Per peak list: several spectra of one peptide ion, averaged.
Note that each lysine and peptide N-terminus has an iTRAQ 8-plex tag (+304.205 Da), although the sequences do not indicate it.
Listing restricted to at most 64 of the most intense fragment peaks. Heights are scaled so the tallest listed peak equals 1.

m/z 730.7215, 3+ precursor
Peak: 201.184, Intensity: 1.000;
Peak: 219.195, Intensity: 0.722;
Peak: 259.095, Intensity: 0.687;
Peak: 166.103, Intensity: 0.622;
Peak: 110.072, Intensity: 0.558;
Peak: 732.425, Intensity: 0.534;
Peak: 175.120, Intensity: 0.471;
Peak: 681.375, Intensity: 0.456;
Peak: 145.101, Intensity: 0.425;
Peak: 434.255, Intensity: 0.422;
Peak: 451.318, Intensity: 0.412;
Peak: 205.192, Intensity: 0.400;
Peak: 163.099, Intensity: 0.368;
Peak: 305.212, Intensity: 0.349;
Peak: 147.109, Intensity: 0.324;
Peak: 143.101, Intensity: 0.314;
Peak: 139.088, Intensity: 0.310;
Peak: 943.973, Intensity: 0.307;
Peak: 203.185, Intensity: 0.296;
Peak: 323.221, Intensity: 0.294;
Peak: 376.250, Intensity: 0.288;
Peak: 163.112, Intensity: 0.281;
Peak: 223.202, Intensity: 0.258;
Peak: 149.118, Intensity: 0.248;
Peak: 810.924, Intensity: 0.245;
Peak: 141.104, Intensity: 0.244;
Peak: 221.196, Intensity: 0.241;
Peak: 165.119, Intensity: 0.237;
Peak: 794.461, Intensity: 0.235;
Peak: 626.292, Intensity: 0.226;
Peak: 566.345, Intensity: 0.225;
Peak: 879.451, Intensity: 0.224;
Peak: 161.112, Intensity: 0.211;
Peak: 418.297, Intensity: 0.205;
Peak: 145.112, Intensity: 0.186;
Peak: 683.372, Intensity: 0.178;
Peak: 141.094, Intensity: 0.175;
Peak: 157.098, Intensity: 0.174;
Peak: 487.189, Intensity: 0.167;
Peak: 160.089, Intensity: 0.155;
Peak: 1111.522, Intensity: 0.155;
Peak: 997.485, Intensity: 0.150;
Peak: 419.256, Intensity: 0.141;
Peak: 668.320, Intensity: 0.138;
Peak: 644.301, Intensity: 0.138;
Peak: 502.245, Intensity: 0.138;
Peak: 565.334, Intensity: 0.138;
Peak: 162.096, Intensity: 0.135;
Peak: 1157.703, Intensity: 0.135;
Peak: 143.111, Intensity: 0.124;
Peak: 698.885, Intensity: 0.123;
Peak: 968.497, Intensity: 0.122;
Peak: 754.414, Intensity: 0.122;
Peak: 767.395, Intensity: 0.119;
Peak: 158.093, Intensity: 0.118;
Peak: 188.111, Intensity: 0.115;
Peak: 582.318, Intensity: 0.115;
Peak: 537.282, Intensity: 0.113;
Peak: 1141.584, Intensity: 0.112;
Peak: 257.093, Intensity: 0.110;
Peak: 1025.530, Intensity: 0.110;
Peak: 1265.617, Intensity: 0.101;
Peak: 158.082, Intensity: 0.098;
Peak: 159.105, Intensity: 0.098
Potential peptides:
1. NYTAGGEGGATLIN[+0.9840]DK (90%)
Mods: deamidation on N14; Monoisotopic mass: 2189.1426 Da; Intensity explained: 16%; Bonds covered: 10 of 15; Species: Escherichia coli; Residues the ladder does not order: G5-E7, A10-L12
Explained peaks: 451.318 = y1; 566.345 = y2; 681.375 = y3; 794.461 = y4; 419.256 = b1; 582.318 = b2; 683.372 = b3; 754.414 = b4; 997.485 = b7; 1111.522 = b9; 1265.617 = b11-H2O; 305.212 = cleaved tag

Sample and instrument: Species sampled: Escherichia coli. Precursors were fragmented using HCD.